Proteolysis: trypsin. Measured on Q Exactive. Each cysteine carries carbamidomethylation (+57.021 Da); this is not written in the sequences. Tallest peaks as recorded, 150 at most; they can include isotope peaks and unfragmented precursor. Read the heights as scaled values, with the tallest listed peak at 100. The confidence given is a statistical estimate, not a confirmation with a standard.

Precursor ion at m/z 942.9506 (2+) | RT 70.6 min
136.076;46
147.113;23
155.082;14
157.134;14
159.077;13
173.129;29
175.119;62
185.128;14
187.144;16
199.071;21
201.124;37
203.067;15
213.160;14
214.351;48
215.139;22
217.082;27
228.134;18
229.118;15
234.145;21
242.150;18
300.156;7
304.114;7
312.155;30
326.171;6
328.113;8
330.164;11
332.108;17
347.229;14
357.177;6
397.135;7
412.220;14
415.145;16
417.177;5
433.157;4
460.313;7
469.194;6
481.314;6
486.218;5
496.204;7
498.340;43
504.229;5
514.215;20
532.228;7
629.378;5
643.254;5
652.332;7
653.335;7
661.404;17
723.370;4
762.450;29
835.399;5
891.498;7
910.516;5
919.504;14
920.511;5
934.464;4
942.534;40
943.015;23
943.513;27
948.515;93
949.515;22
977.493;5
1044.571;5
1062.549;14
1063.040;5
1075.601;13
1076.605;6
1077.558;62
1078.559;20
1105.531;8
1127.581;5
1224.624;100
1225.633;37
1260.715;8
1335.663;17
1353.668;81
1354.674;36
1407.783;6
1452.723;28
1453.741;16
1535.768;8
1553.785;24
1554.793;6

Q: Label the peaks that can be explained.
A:
* 175.119 = y(1)
* 498.340 = y(4)
* 661.404 = y(5)
* 762.450 = y(6)
* 891.498 = y(7)
* 948.515 = y(8)
* 1077.558 = y(9)
* 1224.624 = y(10)
* 1353.668 = y(11)
* 1553.785 = y(13)
* 203.067 = b(2)
* 332.108 = b(3)
* 433.157 = b(4)
* 532.228 = b(5)
* 481.314 = y(4)-NH3
* 1335.663 = y(11)-H2O
* 1535.768 = y(13)-H2O
* 415.145 = b(4)-H2O
* 514.215 = b(5)-H2O
* 643.254 = b(6)-H2O
* 304.114 = a(3)
* 504.229 = a(5)
* 173.129 = int TV-CO
* 201.124 = int TV
* 229.118 = int VE
* 312.155 = int ETV-H2O
* 330.164 = int ETV
* 136.076 = Y immonium
* 949.515 = y(8) iso1
* 1078.559 = y(9) iso1
* 1225.633 = y(10) iso1
* 1354.674 = y(11) iso1
* 1554.793 = y(13) iso1

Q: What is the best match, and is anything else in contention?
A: SN[+0.9840]ETVEFEGETYPLIR (98%)

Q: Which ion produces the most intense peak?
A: Identity of m/z 1224.624: y(10) - the last 10 residues (FEGETYPLIR), charge 1+.